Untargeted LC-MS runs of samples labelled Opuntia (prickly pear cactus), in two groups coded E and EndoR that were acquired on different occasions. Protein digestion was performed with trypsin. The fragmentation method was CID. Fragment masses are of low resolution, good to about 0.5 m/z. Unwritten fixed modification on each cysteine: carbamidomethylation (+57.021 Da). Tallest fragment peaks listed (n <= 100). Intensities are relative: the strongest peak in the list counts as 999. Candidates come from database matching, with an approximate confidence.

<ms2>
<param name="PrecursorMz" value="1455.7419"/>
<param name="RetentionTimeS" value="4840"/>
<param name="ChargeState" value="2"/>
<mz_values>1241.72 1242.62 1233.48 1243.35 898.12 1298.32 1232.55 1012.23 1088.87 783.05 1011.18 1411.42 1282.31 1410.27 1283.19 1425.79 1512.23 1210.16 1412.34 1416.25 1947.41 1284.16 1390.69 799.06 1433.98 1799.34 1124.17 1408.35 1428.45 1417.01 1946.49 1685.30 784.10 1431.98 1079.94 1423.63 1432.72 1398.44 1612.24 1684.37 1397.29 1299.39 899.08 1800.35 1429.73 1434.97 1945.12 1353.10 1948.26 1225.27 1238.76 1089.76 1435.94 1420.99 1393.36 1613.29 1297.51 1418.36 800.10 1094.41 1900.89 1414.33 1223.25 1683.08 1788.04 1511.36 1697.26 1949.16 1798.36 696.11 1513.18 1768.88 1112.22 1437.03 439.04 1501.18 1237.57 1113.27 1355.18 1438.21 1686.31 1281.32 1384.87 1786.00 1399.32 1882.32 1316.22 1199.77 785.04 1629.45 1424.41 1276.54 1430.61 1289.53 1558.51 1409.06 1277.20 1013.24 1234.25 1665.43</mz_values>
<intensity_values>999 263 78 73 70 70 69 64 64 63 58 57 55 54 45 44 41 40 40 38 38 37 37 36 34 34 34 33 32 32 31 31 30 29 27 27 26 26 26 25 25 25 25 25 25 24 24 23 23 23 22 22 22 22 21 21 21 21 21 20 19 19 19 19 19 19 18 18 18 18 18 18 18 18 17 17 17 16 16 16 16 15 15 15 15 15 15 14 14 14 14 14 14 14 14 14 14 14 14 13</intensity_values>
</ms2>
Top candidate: TVDIPPSALAFDATTGAGTIIDSGTVYTR
Reliability: 90%
Modified residues: none; Theoretical neutral mass: 2909.4658 Da; Precursor error: +1.2 ppm; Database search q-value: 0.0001; Residues whose order the peaks leave open: T1-I4, P5-A13, T14-A17, S23-R29
Identified fragments: 783.05 (y7+), 784.10 (y7+ isotope), 898.12 (y8+), 899.08 (y8+ isotope), 1011.18 (y9+), 1094.41 (b11-H2O+), 1124.17 (y10+), 1225.27 (y11+), 1241.72 (y25++), 1282.31 (y12+), 1283.19 (y12+ isotope), 1298.32 (b13+), 1299.39 (b13+ isotope), 1393.36 (y14-NH3+)